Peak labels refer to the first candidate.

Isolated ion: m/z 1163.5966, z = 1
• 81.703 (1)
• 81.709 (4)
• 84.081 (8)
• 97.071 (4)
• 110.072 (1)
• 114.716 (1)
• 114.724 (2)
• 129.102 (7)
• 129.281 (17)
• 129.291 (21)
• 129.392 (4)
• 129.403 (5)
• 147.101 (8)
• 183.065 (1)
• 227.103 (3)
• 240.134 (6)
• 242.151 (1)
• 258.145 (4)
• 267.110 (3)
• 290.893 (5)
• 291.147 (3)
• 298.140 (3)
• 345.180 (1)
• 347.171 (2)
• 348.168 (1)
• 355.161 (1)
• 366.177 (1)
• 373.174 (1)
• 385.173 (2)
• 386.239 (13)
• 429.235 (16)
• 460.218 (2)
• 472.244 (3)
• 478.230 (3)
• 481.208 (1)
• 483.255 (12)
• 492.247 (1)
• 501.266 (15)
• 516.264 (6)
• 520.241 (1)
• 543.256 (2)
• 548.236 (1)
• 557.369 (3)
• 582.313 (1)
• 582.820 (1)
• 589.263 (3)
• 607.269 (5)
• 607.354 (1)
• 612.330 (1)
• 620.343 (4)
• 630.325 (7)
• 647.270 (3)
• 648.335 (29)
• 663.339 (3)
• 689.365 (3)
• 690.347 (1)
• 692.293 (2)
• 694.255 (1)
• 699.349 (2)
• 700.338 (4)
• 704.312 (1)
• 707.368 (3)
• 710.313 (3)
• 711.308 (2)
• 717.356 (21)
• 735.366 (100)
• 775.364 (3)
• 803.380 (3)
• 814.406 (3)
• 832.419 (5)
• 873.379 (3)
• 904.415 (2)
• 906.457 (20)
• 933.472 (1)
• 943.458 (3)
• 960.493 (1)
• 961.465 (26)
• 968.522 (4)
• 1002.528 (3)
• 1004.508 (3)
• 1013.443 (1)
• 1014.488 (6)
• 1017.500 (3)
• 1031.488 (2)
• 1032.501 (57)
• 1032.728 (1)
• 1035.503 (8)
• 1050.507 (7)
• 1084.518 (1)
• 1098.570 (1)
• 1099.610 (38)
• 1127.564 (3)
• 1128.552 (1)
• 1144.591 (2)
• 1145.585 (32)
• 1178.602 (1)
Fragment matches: y4 = 429.235, y5 = 516.264, y6 = 663.339, y8 = 906.457, y9 = 1035.503, b2 = 258.145, b3 = 386.239, b4 = 501.266, b5 = 648.335, b6 = 735.366, b7 = 832.419, b8 = 961.465, b9 = 1032.501, y9-H2O = 1017.500, b5-H2O = 630.325, b6-H2O = 717.356, b7-H2O = 814.406, b8-H2O = 943.458, b9-H2O = 1014.488, a5 = 620.343, a6 = 707.368, a8 = 933.472, a9 = 1004.508, parent-H2O = 1145.585, PE internal = 227.103, PEA internal = 298.140, EKD-H2O internal = 355.161, EKD internal = 373.174, SPEA internal = 385.173, KDFS internal = 478.230, EKDF internal = 520.241, immonium K-NH3 = 84.081
Best match: KEKDFSPEAL (almost certain, 99%)
Error: +2.0 ppm
Share of listed intensity explained: 63%
Cleavages seen: 9 of 9
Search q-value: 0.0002
From protein: Eukaryotic translation initiation factor 3 subunit H (EIF3H, O15372)
Organism: Homo sapiens
Neutral mass: 1162.589 Da
Order not shown by the fragments: none

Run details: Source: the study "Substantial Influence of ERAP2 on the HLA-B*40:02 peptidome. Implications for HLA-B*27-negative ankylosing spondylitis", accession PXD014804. Source species: Homo sapiens. Sample details: strain: HMy2.C1R transfected with HLA-B*40:02; material: B lymphoblastoid cells; extract: HLA class I-bound peptides (W6/32 immunoaffinity, acid elution). Was there a digestion step? No, the peptides were measured without protease treatment. Mass spectrometer: Q Exactive. Fragmentation method: HCD.